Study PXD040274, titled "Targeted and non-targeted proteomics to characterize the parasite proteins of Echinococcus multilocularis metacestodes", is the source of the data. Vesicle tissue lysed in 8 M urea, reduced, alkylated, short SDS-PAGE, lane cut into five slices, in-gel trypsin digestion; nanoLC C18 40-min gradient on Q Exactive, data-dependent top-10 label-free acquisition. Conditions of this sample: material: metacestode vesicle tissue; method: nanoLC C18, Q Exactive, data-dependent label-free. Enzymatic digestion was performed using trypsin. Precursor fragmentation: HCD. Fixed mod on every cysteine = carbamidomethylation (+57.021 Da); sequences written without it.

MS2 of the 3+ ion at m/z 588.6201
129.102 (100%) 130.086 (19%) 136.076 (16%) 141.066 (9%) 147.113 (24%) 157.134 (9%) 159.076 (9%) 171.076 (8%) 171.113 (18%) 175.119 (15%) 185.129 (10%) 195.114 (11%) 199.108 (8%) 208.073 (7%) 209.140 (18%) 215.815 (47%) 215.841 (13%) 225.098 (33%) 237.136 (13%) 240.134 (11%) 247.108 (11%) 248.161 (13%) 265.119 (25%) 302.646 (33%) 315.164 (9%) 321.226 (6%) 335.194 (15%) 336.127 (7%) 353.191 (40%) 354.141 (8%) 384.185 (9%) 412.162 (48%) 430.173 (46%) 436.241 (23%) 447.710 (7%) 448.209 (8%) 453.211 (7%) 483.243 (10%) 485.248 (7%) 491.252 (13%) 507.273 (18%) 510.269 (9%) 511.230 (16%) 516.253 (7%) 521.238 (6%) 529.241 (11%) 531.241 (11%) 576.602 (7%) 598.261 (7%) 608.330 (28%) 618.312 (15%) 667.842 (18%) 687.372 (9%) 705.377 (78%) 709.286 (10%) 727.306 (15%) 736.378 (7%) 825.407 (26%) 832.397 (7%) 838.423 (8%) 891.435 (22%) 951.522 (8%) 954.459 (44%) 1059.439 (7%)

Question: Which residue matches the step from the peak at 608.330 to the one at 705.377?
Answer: The match is proline (P): gap 97.047, residue mass 97.053.

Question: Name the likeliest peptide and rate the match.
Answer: EYHVSEKGEPTATSTK - very strong, 99%

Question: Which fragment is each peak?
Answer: 147.113 y1+, 248.161 y2+, 335.194 y3+, 436.241 y4+, 507.273 y5+, 608.330 y6+, 705.377 y7+, 353.191 y7++, 891.435 y9+, 510.269 y10++, 618.312 y12++, 667.842 y13++, 736.378 y14++, 491.252 y14+++, 430.173 b3+, 529.241 b4+, 265.119 b4++, 129.102 y1-H2O+, 130.086 y1-NH3+, 687.372 y7-H2O+, 412.162 b3-H2O+, 511.230 b4-H2O+, 598.261 b5-H2O+, 727.306 b6-H2O+, 521.238 b9-H2O++, 171.113 int. PT-CO, 199.108 int. PT, 209.140 int. HV-CO, 237.136 int. HV, 315.164 int. EKG, 453.211 int. HVSE, 136.076 Imm-Y